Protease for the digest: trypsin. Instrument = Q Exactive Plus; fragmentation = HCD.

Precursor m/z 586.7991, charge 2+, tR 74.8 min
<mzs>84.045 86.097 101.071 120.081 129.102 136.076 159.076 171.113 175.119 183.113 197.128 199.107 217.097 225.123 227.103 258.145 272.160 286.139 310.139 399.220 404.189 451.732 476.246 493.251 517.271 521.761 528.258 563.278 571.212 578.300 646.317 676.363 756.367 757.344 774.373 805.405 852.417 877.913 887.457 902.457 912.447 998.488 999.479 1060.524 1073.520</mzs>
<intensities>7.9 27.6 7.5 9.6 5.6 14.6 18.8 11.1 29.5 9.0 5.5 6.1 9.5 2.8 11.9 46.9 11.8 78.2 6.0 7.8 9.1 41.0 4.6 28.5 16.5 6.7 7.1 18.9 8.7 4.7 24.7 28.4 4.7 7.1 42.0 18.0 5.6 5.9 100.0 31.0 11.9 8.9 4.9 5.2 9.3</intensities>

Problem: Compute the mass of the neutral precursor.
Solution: 1171.584 Da, obtained as 2 × (m/z − 1.00728).

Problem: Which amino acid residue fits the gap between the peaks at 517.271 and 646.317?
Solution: Taking the difference yields 129.046, in agreement with glutamate (E), residue mass 129.043.

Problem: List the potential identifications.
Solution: {"VE(cam)LQELNDR": "85%"}

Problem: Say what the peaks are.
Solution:
mz,ion
175.12,y1
404.19,y3
517.27,y4
646.32,y5
774.37,y6
887.46,y7
1073.52,y8
286.14,b2
399.22,b3
756.37,y6-H2O
757.34,y6-NH3
528.26,y8-H2O^2+
258.15,a2
84.05,immonium E-H2O
86.10,immonium L/I
101.07,immonium Q

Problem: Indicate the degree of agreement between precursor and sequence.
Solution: The theoretical m/z is 586.7989, which gives an error of +0.3 ppm.

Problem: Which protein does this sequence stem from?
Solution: Vimentin (VIM, P08670), residues 105 to 113 (not unique: other genes encoding it, 1).